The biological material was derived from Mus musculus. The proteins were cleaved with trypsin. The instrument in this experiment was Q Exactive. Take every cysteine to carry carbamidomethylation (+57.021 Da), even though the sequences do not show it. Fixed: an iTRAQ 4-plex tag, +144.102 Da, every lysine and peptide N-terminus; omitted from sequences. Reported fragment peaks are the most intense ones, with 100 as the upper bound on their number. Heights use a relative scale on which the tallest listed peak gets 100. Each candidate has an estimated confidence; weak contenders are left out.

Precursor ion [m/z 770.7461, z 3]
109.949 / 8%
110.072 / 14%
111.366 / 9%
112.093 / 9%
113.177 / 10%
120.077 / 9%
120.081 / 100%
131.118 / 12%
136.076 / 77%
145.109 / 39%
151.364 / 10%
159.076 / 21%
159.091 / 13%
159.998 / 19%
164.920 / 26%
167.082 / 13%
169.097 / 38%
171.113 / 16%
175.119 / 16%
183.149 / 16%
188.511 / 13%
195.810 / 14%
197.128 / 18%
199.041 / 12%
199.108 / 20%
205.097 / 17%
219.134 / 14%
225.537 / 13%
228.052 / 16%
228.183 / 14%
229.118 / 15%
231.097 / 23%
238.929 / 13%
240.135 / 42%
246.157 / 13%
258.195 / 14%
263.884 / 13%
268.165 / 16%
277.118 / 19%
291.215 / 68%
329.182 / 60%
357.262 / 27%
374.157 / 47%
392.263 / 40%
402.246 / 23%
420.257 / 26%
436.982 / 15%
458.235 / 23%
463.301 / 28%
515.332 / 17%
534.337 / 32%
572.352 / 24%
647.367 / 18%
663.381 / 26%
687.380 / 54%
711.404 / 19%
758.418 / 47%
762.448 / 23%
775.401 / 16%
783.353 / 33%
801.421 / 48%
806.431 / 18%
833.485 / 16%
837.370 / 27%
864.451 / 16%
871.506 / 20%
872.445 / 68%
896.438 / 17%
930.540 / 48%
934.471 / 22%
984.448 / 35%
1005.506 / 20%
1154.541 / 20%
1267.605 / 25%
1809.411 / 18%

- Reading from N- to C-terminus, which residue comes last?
  Lysine (K)

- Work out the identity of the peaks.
  y(1) (291.215), y(2) (392.263), y(3) (463.301), y(4) (534.337), y(5) (663.381), y(6) (762.448), y(7) (833.485), y(8) (930.540), b(1) (258.195), b(2) (357.262), b(4) (572.352), b(5) (687.380), b(6) (801.421), b(8) (1005.506), b(10) (1267.605), PAV internal (268.165), imm F (120.081), tag ion (145.109)

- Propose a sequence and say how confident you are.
  LVSQDNFGFDLPAVEAATK - 0.99